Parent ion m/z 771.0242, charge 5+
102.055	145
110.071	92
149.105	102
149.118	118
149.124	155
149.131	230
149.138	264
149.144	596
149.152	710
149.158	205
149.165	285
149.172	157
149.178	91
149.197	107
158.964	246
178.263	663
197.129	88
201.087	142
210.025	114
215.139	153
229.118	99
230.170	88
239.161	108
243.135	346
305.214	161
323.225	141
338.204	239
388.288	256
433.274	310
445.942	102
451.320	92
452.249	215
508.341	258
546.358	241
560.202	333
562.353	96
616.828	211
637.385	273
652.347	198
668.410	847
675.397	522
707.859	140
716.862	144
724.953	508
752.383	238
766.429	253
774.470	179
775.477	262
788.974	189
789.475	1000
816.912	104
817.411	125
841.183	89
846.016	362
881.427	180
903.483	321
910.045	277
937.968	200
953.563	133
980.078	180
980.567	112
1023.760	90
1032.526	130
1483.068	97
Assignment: [+304.2071]-QLEVEK[+304.2071]LELQSALEEAEASLEHEEGK[+304.2071] (prob. 0.99)
Formula: C149[13C]21H279N35[15N]6O58
Calculated mass: 3850.0669 Da
Precursor error: +4.6 ppm
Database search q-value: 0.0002
Protein: Myosin-6 (Myh6, Q02566)
Position in protein: 1534-1559
Organism: Mus musculus
Fragment assignments:
m/z 102.055: E immonium
m/z 110.071: H immonium
m/z 201.087: int(EA)
m/z 215.139: int(LE-CO)
m/z 229.118: int(EV)
m/z 243.135: int(LE)
m/z 305.214: intact tag
m/z 433.274: b1
m/z 451.320: y1
m/z 452.249: y5(2+)
m/z 508.341: y2
m/z 546.358: b2
m/z 562.353: int(EK[+304.2071])
m/z 616.828: y8(2+)
m/z 637.385: y3
m/z 652.347: y9(2+)
m/z 668.410: b6(2+)
m/z 675.397: b3
m/z 707.859: y10-H2O(2+)
m/z 716.862: y10(2+)
m/z 724.953: b7(2+)
m/z 752.383: y11(2+)
m/z 766.429: y4
m/z 774.470: b4
m/z 789.475: b8(2+)
m/z 816.912: y12(2+)
m/z 817.411: y12(2+) iso1
m/z 846.016: b9(2+)
m/z 881.427: y13(2+)
m/z 903.483: y5
m/z 910.045: b10(2+)
m/z 937.968: y14(2+)
m/z 953.563: b11(2+)
m/z 980.078: b12-H2O(2+)
m/z 980.567: b12-NH3(2+)
m/z 1032.526: y6

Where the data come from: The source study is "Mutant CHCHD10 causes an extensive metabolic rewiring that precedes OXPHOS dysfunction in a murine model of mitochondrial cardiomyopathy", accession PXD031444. The sample was prepared from Mus musculus. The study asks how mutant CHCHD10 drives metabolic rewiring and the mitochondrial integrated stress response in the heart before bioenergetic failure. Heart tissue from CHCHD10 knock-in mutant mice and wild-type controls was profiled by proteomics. Sample conditions: material: heart. Protein cleavage by trypsin. The instrument was Orbitrap Fusion Lumos, and the fragmentation method was HCD.